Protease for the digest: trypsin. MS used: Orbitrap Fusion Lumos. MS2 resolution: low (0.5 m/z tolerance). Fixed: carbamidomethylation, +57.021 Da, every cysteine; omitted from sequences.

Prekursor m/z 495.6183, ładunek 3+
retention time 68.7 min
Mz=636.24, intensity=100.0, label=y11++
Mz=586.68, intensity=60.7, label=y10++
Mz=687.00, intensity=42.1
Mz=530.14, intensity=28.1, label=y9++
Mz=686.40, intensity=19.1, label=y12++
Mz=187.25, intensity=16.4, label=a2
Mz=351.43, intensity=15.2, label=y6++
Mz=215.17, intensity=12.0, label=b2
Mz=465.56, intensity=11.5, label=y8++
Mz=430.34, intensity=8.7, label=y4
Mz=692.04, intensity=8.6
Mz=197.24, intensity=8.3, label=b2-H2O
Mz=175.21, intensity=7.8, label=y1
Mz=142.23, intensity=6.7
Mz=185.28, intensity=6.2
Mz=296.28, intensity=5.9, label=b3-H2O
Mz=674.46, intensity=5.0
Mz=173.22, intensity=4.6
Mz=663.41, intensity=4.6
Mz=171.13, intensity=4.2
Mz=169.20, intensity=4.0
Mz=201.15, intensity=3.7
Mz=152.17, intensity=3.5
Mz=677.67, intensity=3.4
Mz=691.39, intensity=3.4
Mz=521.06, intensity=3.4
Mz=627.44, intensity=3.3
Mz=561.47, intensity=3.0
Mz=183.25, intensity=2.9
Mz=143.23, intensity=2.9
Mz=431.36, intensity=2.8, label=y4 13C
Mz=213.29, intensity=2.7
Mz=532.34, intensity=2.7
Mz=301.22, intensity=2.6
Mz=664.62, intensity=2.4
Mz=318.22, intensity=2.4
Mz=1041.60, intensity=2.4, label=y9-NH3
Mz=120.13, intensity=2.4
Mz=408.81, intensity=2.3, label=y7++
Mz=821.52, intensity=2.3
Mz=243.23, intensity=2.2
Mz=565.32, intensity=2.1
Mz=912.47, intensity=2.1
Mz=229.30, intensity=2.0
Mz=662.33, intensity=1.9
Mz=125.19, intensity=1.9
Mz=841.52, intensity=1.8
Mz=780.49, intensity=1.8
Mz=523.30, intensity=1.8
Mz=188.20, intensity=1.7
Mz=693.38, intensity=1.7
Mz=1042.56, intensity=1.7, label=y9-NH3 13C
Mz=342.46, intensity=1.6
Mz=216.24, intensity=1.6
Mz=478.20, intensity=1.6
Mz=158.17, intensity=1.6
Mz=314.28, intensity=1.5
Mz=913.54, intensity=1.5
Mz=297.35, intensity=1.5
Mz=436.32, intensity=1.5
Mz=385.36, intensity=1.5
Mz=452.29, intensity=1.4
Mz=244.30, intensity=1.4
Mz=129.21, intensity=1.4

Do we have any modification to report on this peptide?
No, nothing to report.

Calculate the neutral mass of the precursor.
Neutral mass = 3 × (m/z − 1.00728) = 1483.833 Da.

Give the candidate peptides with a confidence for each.
LTVIELDRDLAAR
Chance of being right: 0.99